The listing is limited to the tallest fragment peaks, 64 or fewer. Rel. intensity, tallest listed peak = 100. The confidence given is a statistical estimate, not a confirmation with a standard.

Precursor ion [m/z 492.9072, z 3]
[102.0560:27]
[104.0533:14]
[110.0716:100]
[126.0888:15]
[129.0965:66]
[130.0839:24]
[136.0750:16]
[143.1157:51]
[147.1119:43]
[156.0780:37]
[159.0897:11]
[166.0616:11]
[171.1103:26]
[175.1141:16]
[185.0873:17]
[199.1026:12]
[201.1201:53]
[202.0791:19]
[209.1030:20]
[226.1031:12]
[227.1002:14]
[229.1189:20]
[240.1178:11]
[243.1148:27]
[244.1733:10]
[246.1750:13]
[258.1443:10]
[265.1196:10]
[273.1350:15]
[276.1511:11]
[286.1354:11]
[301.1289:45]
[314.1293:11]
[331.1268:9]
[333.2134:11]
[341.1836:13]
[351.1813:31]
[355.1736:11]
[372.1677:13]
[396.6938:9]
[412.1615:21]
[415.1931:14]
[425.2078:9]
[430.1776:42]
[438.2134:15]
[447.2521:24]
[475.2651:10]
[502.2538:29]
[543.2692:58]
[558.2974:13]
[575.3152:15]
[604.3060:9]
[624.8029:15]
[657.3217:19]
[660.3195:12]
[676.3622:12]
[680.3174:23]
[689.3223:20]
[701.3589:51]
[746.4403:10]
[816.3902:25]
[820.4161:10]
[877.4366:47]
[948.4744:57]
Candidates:
* VEYHAGGSTQNSVK [0.99]
Mods: none
Molecular formula: C62H97N19O23
Bond coverage: 11 of 13
Protein: Adenosine kinase (ADK, A0A8V0ZQ37)
Residues the ladder does not order: G7-S8, S12-V13
Peak assignments:
147.1119,y(1)
333.2134,y(3)
447.2521,y(4)
575.3152,y(5)
676.3622,y(6)
820.4161,y(8)
877.4366,y(9)
948.4744,y(10)
543.2692,y(11)++
624.8029,y(12)++
689.3223,y(13)++
229.1189,b(2)
130.0839,y(1)-NH3
680.3174,y(13)-H2O++
372.1677,internal YHA
102.0560,immonium E
110.0716,immonium H
136.0750,immonium Y

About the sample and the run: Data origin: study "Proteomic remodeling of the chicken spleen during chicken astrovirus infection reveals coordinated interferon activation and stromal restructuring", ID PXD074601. Biological source: Gallus gallus. Recorded for this sample: strain: specific-pathogen-free White Leghorn; material: spleen; time: 4 days post-infection. Proteolytic enzyme: trypsin. Note that the instrument was Q Exactive.